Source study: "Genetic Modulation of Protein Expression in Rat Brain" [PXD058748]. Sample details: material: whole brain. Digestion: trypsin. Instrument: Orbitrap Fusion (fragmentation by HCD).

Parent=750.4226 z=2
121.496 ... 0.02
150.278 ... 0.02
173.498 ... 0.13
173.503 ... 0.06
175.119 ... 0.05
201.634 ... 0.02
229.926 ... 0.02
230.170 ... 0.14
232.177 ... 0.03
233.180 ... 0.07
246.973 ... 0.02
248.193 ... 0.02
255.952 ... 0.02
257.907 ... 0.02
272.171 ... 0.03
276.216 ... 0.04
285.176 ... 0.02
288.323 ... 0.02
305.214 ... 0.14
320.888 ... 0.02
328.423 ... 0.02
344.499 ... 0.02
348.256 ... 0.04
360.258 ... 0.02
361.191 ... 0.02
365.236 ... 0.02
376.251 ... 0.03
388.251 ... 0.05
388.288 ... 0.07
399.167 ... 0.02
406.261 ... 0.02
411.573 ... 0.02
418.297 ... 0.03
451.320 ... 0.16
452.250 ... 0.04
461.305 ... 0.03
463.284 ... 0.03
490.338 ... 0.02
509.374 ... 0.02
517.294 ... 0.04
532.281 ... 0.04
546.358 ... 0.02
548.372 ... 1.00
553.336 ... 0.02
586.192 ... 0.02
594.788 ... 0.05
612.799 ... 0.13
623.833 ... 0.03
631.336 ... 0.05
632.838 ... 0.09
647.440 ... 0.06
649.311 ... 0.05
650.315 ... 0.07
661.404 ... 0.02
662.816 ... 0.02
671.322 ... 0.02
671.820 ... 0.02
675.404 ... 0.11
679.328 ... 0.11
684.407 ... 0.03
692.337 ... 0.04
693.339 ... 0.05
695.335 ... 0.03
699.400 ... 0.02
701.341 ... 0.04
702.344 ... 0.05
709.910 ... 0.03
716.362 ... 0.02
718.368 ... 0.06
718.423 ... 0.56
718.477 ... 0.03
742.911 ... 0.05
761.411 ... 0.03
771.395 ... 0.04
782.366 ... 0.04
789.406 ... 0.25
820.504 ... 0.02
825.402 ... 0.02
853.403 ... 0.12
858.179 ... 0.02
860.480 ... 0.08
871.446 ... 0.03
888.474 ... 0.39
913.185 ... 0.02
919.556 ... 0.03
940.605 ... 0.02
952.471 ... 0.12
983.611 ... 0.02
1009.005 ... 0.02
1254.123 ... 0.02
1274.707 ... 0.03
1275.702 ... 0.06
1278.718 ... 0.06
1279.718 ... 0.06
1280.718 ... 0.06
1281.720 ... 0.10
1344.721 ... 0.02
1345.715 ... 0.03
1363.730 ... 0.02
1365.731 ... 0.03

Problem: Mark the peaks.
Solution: 548.37 = y2, 718.42 = precursor-CH4SO^2+, 888.47 = b6-CH4SO, 789.41 = b5-CH4SO, 451.32 = y1, 305.21 = cleaved tag, 853.40 = b5, 952.47 = b6, 718.37 = b4-CH4SO, 647.44 = y3, 631.34 = b3-CH4SO, 517.29 = b2-CH4SO, 452.25 = b1, 782.37 = b4, 718.48 = y4, 695.34 = b3, 919.56 = y6

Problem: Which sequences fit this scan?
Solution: [TMTpro]-M[Oxidation]ENSAVPK[TMTpro], probability 99%